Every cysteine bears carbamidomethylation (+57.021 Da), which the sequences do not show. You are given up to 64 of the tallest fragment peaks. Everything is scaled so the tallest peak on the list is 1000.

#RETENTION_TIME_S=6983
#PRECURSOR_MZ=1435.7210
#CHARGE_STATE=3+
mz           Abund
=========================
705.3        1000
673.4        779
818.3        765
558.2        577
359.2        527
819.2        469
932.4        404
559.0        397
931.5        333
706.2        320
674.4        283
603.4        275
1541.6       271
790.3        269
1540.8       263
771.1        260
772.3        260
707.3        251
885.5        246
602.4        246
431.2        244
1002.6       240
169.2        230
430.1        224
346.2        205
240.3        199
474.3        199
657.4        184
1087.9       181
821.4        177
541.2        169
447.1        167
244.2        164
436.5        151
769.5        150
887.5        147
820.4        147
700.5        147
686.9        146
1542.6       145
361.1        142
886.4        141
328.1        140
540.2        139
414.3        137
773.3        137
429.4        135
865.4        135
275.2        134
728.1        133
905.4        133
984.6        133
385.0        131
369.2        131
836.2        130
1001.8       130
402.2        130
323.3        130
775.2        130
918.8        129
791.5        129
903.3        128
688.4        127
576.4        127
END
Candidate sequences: {"[Delta:H(2)C(2)]-CGDAQM[Oxidation]LLAEEQTQLAHLNNTAVTIPAATLSDLVAQQAQK": "possible, 40%", "something else": "possible, 60%"}
Observed mass: 4304.141 Da
Assigned peaks:
ion	m/z
y2	275.2
y3	346.2
y4	474.3
y5	602.4
y6	673.4
y7	772.3
y8	885.5
y13^2	686.9
y15	1540.8
y15^2	771.1
b2	244.2
b3	359.2
b4	430.1
b5	558.2
b6	705.3
b7	818.3
b8	931.5
b9	1002.6
b5-H2O	540.2
b5-NH3	541.2
a4	402.2
a7	790.3
y6 M+1	674.4
b6 M+1	706.2
y7 M+1	773.3
b7 M+1	819.2
y8 M+1	886.4
y15 M+1	1541.6

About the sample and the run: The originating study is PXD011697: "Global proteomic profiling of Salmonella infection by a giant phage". The sample: organism: Salmonella enterica serovar Typhimurium; material: cells; medium: M9CA medium with glucose. The peptides come from proteins digested with trypsin. Measurements were performed with Orbitrap Fusion Lumos as the instrument. The fragment scans are low resolution (about ±0.5 m/z).